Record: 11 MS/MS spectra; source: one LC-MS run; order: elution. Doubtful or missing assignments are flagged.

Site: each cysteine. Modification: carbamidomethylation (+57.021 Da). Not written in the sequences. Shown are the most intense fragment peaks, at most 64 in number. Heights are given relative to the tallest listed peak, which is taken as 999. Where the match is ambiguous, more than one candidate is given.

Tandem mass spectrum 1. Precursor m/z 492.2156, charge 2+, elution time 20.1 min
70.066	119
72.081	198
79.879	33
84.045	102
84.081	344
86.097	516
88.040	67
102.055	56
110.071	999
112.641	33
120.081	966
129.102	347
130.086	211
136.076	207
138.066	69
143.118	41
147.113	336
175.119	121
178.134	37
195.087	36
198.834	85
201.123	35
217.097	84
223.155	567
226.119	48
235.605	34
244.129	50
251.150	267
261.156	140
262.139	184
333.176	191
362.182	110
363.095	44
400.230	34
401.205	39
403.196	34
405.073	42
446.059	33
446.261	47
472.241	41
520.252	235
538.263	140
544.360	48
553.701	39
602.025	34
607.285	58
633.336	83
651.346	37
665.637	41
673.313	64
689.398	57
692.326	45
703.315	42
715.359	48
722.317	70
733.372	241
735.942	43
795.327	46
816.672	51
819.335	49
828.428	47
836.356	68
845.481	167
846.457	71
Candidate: FNDSCVNK - very strong, 99%
Theoretical neutral mass: 982.4178 Da | Share of listed intensity explained: 36%
Peak identities: 120.081 imm(F), 129.102 y1-H2O+, 84.081 imm(K-NH3), 147.113 y1+, 520.252 y4+, 130.086 y1-NH3+, 72.081 imm(V), 261.156 y2+, 722.317 y6+, 836.356 y7+, 88.040 imm(D), 607.285 y5+, 244.129 y2-NH3+, 819.335 y7-NH3+, 363.095 int(DSC)
Further peaks fit a co-eluting peptide: HIEGTIADK, 2+, precursor 492.26. Ions: 251.150 b2+, 262.139 y2+, 333.176 y3+, 446.261 y4+, 538.263 b5+, 651.346 b6+, 733.372 y7+, 846.457 y8+

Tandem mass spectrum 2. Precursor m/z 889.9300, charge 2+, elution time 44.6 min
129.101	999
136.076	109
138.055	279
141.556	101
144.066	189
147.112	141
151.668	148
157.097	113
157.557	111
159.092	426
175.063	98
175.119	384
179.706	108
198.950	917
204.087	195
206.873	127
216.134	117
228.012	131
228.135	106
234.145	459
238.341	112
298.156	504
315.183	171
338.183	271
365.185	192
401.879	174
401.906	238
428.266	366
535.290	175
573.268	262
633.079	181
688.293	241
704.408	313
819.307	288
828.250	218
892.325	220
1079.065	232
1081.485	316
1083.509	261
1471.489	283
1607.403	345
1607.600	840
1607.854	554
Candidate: WKLSESHNFDAVMSK - strong, 90%
Theoretical neutral mass: 1777.8458 Da | Share of listed intensity explained: 30%
Peak identities: 129.101 y1-H2O+, 298.156 b2-NH3+, 234.145 y2+, 159.092 imm(W), 428.266 b3+, 365.185 y3+, 535.290 y5+, 315.183 b2+, 147.112 y1+, 216.134 y2-H2O+

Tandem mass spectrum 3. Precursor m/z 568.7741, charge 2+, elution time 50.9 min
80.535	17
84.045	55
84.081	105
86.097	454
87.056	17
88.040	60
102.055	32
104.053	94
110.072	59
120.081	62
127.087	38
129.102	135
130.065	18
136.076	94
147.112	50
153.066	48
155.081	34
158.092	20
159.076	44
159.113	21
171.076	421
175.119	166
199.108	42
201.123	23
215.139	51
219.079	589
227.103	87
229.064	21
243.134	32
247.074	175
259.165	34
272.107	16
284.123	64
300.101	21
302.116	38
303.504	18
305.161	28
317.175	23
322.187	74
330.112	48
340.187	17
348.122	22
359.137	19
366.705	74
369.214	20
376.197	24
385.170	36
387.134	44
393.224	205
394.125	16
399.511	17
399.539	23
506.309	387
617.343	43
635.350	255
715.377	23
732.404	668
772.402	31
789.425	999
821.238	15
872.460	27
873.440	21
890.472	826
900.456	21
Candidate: DMTGPEIAFR - very strong, 99%
Theoretical neutral mass: 1135.5332 Da | Share of listed intensity explained: 82%
Peak identities: 789.425 y7+, 890.472 y8+, 732.404 y6+, 219.079 a2+, 86.097 imm(L/I), 506.309 y4+, 635.350 y5+, 393.224 y3+, 247.074 b2+, 175.119 y1+, 104.053 imm(M), 227.103 int(PE), 322.187 y2+, 366.705 y6++, 284.123 int(GPE), 120.081 imm(F), 88.040 a1+, 84.045 imm(E-H2O), 215.139 int(EI-CO), 330.112 b3-H2O+, 159.076 int(TG), 387.134 b4-H2O+, 617.343 y5-H2O+, 199.108 int(PE-CO), 127.087 int(GP-CO), 385.170 int(TGPE), 155.081 int(GP), 243.134 int(EI), 102.055 imm(E), 772.402 y7-NH3+, 305.161 y2-NH3+, 872.460 y8-H2O+, 376.197 y3-NH3+, 715.377 y6-NH3+, 348.122 b3+, 229.064 b2-H2O+, 873.440 y8-NH3+, 158.092 y1-NH3+, 340.187 int(PEI)

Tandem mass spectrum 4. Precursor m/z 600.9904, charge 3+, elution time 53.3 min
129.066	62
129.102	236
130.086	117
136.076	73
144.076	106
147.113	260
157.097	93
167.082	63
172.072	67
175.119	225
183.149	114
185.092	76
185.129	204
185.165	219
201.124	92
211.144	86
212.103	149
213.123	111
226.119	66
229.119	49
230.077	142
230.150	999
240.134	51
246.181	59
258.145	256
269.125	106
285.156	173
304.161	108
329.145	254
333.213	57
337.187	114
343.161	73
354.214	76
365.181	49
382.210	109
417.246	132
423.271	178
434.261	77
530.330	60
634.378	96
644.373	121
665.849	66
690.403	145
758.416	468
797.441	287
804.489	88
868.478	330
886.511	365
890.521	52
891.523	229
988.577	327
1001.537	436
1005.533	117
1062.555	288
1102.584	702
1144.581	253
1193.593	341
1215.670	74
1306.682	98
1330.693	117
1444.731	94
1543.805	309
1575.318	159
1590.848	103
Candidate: LPNGLIMGHAYSITSVK - strong, 90%
Theoretical neutral mass: 1799.9604 Da | Share of listed intensity explained: 28%
Peak identities: 1193.593 y11+, 868.478 y8+, 1062.555 y10+, 797.441 y7+, 147.113 y1+, 129.102 y1-H2O+, 285.156 int(NGL), 1005.533 y9+, 130.086 y1-NH3+, 183.149 a2+, 382.210 b4+, 269.125 int(PNG), 1306.682 y12+, 634.378 y6+, 211.144 b2+, 434.261 y4+, 354.214 a4+, 136.076 imm(Y), 246.181 y2+, 333.213 y3+, 365.181 b4-NH3+

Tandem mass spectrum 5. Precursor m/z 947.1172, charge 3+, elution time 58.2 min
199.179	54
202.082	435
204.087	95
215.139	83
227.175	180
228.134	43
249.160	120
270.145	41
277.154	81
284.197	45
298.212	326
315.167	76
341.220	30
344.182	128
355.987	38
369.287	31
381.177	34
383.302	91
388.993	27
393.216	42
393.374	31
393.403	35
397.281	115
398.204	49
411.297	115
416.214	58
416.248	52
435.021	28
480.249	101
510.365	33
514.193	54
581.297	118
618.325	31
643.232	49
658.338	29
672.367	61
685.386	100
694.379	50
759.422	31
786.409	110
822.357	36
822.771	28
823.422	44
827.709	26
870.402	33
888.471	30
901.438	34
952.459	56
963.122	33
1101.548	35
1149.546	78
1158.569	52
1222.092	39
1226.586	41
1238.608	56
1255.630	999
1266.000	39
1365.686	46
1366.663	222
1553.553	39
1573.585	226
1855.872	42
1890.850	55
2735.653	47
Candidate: SNITLEVKPWDDEVNM(ox)EELTSM(ox)VK - strong, 90%
Theoretical neutral mass: 2838.3303 Da | Share of listed intensity explained: 23%
Peak identities: 202.082 b2+, 581.297 y5+, 480.249 y4+, 1149.546 y10-CH4SO+, 315.167 b3+, 416.214 b4+, 952.459 y8+, 1890.850 y16-CH4SO+, 416.248 y4-CH4SO+, 694.379 y6+, 398.204 b4-H2O+, 823.422 y7+, 393.216 y3+, 759.422 y7-CH4SO+, 888.471 y8-CH4SO+, 658.338 b6+

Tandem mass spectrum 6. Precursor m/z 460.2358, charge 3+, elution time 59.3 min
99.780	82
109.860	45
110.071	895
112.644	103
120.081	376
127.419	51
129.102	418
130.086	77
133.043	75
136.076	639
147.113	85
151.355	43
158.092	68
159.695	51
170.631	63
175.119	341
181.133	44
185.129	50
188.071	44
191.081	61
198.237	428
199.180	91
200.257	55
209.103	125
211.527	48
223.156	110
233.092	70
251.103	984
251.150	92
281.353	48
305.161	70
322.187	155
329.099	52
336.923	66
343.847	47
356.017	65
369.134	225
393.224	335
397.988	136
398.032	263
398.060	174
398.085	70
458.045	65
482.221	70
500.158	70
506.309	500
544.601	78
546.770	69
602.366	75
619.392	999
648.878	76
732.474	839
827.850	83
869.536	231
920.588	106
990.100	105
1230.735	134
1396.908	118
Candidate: DYCAHLLLAFR - very strong, 99%
Theoretical neutral mass: 1377.6863 Da | Share of listed intensity explained: 66%
Peak identities: 619.392 y5+, 251.103 a2+, 110.071 imm(H), 732.474 y6+, 136.076 imm(Y), 506.309 y4+, 120.081 imm(F), 175.119 y1+, 393.224 y3+, 869.536 y7+, 369.134 int(CAH), 322.187 y2+, 209.103 int(AH), 223.156 int(HL-CO), 251.150 int(HL), 133.043 imm(C(cam)), 602.366 y5-NH3+, 305.161 y2-NH3+, 482.221 int(CAHL), 158.092 y1-NH3+, 185.129 int(LA)

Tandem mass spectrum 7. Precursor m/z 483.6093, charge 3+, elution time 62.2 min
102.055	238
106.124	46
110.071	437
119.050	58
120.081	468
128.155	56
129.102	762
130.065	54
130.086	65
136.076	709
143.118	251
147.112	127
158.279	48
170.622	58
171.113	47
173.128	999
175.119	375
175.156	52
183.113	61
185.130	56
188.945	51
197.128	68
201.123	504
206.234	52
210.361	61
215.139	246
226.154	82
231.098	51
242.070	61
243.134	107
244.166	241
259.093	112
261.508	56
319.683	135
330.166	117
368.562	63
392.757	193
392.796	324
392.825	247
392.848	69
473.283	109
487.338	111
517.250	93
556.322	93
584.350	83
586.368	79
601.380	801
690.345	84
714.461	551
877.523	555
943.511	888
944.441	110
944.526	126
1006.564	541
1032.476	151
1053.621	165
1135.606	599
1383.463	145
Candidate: ISLEEYLNALRK - very strong, 99%
Theoretical neutral mass: 1447.8035 Da | Share of listed intensity explained: 56%
Peak identities: 173.128 a2+, 601.380 y5+, 129.102 y1-H2O+, 136.076 imm(Y), 1135.606 y9+, 877.523 y7+, 714.461 y6+, 1006.564 y8+, 201.123 b2+, 215.139 int(LE-CO), 102.055 imm(E), 147.112 y1+, 330.166 int(SLE), 259.093 int(EE), 487.338 y4+, 243.134 int(LE), 584.350 y5-NH3+, 130.086 y1-NH3+, 183.113 b2-H2O+, 185.130 int(AL), 231.098 int(EE-CO)

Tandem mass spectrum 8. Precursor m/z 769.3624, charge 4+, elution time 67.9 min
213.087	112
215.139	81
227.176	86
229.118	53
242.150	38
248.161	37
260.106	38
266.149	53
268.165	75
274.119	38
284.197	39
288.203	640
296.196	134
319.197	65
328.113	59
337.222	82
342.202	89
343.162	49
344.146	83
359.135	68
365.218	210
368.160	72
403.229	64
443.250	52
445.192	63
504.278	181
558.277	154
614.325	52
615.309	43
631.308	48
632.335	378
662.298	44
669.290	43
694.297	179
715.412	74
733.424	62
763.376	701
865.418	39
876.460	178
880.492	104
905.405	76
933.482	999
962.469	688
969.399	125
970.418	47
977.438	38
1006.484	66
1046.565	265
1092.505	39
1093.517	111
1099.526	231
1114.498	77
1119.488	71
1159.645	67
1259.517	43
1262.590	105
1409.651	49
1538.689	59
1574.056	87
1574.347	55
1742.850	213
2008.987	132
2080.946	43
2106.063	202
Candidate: ITVEDPDPDDDDNKCSVLIGLMQTDIR - strong, 90%
Theoretical neutral mass: 3073.4220 Da | Share of listed intensity explained: 53%
Peak identities: 933.482 y8+, 763.376 y6+, 288.203 y2+, 632.335 y5+, 1046.565 y9+, 504.278 y4+, 876.460 y7+, 558.277 b5+, 296.196 b3-H2O+, 213.087 int(DP), 227.176 int(LI), 344.146 int(VED), 215.139 b2+, 1159.645 y10+, 403.229 y3+, 445.192 int(TVED), 328.113 int(DPD), 229.118 int(VE), 443.250 b4+, 614.325 y5-H2O+, 615.309 y5-NH3+, 284.197 int(LIG), 260.106 int(MQ)

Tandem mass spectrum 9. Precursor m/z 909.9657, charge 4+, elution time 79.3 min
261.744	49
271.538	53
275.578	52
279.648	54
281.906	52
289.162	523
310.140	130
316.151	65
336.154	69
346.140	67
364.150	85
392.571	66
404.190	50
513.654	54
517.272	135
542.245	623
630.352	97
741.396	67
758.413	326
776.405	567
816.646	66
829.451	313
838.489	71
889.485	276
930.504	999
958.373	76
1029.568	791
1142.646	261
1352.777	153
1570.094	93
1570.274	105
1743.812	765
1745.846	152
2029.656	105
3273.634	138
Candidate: KSSSLYAEFTHSYEIPETVDPLLVTAQLIDNR - strong, 90%
Theoretical neutral mass: 3635.8359 Da | Share of listed intensity explained: 73%
Peak identities: 930.504 y8+, 1029.568 y9+, 1743.812 b15+, 542.245 int(PETVD), 289.162 y2+, 758.413 y6+, 829.451 y7+, 1142.646 y10+, 1352.777 y12+, 1745.846 y31-H2O++, 517.272 y4+, 630.352 y5+, 364.150 int(YAE), 741.396 y6-NH3+, 346.140 int(YAE-H2O), 316.151 int(TVD), 404.190 y3+

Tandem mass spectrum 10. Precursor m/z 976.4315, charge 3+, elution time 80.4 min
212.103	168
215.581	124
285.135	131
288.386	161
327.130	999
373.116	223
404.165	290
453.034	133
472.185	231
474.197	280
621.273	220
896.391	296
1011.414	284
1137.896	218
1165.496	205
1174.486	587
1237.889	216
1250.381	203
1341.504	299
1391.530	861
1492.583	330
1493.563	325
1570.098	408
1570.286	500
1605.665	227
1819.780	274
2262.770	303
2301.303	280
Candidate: VCETVLPNDFFLTGCYDEFMENAR - strong, 90%
Theoretical neutral mass: 2926.2612 Da | Share of listed intensity explained: 47%
Peak identities: 327.130 int(PND), 1391.530 y11+, 1174.486 y9+, 1492.583 y12+, 896.391 y7+, 1011.414 y8+, 474.197 int(PNDF), 472.185 b4-H2O+, 1605.665 y13+

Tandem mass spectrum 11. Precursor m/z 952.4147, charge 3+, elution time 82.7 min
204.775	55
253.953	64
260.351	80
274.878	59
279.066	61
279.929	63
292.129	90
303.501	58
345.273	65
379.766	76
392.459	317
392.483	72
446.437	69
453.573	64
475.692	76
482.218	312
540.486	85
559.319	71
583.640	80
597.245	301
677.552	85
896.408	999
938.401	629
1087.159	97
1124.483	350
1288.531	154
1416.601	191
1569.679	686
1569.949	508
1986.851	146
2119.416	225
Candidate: (ac)-SAFGDRFDWYQSEDNVWIDCFR - weak, 60%
Peak identities: 896.408 y6+, 938.401 b8+, 1124.483 b9+, 482.218 y3+, 597.245 y4+, 292.129 int(YQ)

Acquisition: organism=Schistosoma mansoni. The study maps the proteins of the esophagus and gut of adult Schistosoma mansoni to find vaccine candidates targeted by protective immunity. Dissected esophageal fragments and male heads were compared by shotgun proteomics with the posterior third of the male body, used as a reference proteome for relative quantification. The sample: material: esophageal fragment; time: adult, 45 days after mouse infection. Proteolysis was carried out with trypsin.